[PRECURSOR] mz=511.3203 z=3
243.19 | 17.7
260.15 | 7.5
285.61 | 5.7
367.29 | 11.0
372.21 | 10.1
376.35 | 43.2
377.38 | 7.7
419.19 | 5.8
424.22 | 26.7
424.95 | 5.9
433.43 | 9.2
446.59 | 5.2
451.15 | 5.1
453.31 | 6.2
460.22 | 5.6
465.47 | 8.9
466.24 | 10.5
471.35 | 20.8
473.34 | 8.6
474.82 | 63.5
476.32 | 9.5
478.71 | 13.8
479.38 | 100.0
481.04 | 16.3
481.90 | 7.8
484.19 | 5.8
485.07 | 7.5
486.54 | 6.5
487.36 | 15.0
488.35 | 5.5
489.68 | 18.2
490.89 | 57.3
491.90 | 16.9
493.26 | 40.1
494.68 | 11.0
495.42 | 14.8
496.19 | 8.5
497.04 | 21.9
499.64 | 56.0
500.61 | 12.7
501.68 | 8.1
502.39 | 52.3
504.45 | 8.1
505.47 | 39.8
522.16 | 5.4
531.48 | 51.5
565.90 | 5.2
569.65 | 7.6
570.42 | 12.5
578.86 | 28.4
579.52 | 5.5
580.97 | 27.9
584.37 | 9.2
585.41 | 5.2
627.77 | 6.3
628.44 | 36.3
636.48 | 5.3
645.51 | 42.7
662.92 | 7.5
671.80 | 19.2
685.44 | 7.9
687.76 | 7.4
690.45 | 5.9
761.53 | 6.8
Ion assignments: 376.35 [y1 +K[TMT6plex]], 367.29 [y2(2+) +K[TMT6plex]], 474.82 [y4(2+) +TN], 531.48 [y5(2+) +L], 580.97 [y6(2+) +V], 645.51 [y7(2+) +E], 243.19 [b2 +LE], 372.21 [b3 +E], 471.35 [b4 +V], 584.37 [b5 +L], 685.44 [b6 +T], 578.86 [b8(2+) +NK[TMT6plex]], 453.31 [b4-18], 505.47 [prec-18(3+)], 377.38 [y1 isotope]
Candidate: LEEVLTNK[TMT6plex]K[TMT6plex], confident, 99%
Modifications: a TMT 6/10/11-plex tag on K8 and a TMT 6/10/11-plex tag on K9; Calculated mass: 1530.9387 Da; Explained intensity: 34%; Bond coverage: 7 of 8; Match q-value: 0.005; Protein match: Glutathione S-transferase omega-1 (GSTO1, P78417); Protein's organism: Homo sapiens; Order not shown by the fragments: L1-E2

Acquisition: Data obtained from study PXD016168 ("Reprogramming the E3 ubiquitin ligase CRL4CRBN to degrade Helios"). Taxonomy: Homo sapiens. Conditions of this sample: run type: fraction series; strain: Jurkat; material: cells; health: T-cell acute lymphoblastic leukemia cell line; time: 4 hours; tmt channels: vehicle (DMSO) x3, ALV1 1 µM, ALV2 1 µM; fraction: 21. Protease: trypsin. Recorded with CID fragmentation (instrument: Orbitrap Fusion Lumos). Fragments were measured at unit resolution, so match them within 0.5 m/z.